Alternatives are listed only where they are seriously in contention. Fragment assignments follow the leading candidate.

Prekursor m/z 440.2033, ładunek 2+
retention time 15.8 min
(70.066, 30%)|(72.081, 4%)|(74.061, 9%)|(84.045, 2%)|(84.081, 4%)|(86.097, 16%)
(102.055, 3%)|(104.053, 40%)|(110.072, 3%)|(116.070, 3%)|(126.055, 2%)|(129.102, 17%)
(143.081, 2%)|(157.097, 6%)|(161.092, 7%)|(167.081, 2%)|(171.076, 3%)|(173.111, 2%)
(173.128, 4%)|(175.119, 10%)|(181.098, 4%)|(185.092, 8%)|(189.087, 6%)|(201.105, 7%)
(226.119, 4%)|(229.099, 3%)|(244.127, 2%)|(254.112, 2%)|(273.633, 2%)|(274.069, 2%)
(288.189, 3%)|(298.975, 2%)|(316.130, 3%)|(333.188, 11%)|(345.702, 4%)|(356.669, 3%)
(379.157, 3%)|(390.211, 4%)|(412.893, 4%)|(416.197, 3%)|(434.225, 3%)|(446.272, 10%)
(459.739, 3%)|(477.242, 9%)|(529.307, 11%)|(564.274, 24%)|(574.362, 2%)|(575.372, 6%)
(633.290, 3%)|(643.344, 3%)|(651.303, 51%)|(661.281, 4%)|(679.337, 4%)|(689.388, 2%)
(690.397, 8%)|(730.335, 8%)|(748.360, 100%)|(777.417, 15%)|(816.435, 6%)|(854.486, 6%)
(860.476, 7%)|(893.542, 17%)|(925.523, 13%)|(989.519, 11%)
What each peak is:
  70.066 imm P
  104.053 imm M
  157.097 internal-PS-CO
  167.081 internal-PS-H2O
  175.119 y1
  185.092 internal-PS
  201.105 a2
  229.099 b2
  273.633 y6-H2O^2+
  316.130 b3
  333.188 y3
  390.211 y4
  477.242 y5
  564.274 y6
  633.290 y7-H2O
  651.303 y7
  730.335 y8-H2O
  748.360 y8
Proposed peptide: MPSSSGSAR, probability 0.99
Modifications: none; Error: +0.5 ppm; Matched intensity: 56%; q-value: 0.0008; From protein: Dual specificity protein phosphatase 10 (DUSP10, Q9Y6W6); Location: 61-69; Protein's organism: Homo sapiens; Measured neutral mass: 878.392 Da

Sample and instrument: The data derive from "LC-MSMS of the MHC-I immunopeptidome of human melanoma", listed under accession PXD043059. In terms of species, the sample is from Homo sapiens. Sample details: extract: MHC class I immunoprecipitated peptides. Keep in mind that nobody digested this sample with a protease before measuring it. Acquisition was done on orbitrap.